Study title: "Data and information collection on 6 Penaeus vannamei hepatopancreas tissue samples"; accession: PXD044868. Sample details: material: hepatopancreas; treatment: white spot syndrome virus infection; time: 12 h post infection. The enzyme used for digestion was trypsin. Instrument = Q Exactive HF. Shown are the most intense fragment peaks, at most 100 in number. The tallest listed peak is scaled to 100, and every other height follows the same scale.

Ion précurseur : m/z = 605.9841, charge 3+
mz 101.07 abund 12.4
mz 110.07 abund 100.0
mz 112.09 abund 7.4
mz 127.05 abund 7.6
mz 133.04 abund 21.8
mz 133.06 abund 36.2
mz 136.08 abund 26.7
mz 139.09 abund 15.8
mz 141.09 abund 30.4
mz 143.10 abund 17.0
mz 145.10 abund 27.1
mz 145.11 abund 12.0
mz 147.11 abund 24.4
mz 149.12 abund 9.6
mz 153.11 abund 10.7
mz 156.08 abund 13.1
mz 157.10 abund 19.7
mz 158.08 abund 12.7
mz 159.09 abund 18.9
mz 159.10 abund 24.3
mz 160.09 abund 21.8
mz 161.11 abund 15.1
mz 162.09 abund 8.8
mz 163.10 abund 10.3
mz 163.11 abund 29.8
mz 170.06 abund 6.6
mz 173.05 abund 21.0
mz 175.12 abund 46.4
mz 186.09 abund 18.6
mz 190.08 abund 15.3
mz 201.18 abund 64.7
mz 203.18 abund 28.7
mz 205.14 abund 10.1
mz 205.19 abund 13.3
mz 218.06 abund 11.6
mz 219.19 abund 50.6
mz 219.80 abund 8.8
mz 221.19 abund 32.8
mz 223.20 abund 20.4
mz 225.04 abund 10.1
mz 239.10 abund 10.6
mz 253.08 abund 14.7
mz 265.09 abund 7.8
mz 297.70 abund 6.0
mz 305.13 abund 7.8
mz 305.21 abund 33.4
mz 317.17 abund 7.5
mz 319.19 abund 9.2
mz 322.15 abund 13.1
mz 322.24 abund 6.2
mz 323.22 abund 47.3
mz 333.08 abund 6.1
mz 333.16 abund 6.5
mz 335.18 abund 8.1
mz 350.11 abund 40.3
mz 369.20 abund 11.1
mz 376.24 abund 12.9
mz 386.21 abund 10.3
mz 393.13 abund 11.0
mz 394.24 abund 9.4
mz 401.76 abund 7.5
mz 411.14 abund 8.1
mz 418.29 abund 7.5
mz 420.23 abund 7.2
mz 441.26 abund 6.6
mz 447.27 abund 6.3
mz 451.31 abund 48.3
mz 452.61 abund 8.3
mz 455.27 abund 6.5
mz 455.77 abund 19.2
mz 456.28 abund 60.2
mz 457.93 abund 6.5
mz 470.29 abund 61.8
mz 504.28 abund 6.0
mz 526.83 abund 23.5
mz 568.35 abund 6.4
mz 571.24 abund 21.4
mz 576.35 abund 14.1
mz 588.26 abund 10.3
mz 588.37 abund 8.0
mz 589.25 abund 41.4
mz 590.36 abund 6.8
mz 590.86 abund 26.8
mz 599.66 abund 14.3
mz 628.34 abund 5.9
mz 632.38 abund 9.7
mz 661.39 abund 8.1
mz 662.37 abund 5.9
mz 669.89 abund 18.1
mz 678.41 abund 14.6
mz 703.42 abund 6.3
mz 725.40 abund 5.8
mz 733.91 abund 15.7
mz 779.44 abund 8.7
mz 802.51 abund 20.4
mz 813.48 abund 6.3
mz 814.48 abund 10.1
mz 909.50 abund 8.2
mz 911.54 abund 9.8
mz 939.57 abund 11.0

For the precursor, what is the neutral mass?
The expression (m/z − 1.00728) × 3 evaluates to 1814.930 Da.

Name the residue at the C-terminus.
Asparagine (N).

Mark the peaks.
- 133.06: y_1 +N
- 190.08: y_2 +G
- 350.11: y_3 +C(cam)
- 590.36: b_2 +(itraq8)-RE
- 802.51: b_4 +IV
- 401.76: b_4 2+
- 939.57: b_5 +H
- 470.29: b_5 2+
- 526.83: b_6 2+ +I
- 590.86: b_7 2+ +Q
- 669.89: b_9 2+ +TG
- 733.91: b_10 2+ +Q
- 173.05: y_2-NH3
- 333.08: y_3-NH3
- 632.38: b_8-H2O 2+
- 661.39: b_9-NH3 2+
- 725.40: b_10-NH3 2+
- 101.07: Imm-Q
- 110.07: Imm-H
- 112.09: Imm-R-NH3
- 133.04: Imm-C(cam)

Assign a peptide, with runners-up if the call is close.
(itraq8)-REIVHIQTGQC(cam)GN (confidence 99%)

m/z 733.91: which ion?
Ion b_10 2+ is the peak at m/z 733.91: the first 10 residues (REIVHIQTGQ), charge 2+.